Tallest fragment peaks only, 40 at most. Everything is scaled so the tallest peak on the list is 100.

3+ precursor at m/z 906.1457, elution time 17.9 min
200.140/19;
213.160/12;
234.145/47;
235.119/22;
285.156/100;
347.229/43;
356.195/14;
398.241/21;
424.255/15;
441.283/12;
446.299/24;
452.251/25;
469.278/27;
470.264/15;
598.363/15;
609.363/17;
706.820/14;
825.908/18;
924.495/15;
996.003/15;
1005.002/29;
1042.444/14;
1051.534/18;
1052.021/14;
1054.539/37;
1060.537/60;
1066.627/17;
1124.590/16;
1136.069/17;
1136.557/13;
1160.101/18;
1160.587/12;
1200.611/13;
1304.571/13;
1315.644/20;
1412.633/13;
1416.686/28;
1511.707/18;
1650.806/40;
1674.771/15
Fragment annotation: 200.14: int(AK) | 213.16: int(VL) | 234.15: y2 | 235.12: int(PH) | 285.16: b3 | 347.23: y3 | 398.24: b4 | 441.28: a5 | 446.30: y4 | 452.25: b5-NH3 | 469.28: b5 | 470.26: int(PGTIT) | 609.36: y5 | 825.91: y14^2 | 924.50: y8 | 996.00: b19-H2O^2 | 1005.00: b19^2 | 1051.53: y19-H2O^2 | 1052.02: y19-NH3^2 | 1054.54: b20^2 | 1060.54: y19^2 | 1066.63: b11 | 1124.59: y20^2 | 1136.07: b21^2 | 1160.10: y21^2 | 1200.61: y10 | 1315.64: y11 | 1416.69: y12 | 1650.81: y14
Candidates, best first: {"GQVLAKPGTITPHTDFESEVYVLSK": "99%"}
Formula: C123H194N30O39
Theoretical neutral mass: 2715.4119 Da
Precursor error: +1.2 ppm
Bonds covered: 14 of 24
Residues whose order the peaks leave open: G1-V3, P7-T11, P12-H13, F16-E17, S18-E19, S24-K25

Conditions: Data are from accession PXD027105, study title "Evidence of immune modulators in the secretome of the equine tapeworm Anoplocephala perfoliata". The sample: organism: Anoplocephala perfoliata; material: excretory-secretory products (culture supernatant of adult worms); medium: supplemented DMEM; time: 5 h in vitro maintenance. Protease for the digest: trypsin. The measurements were made on Q Exactive HF.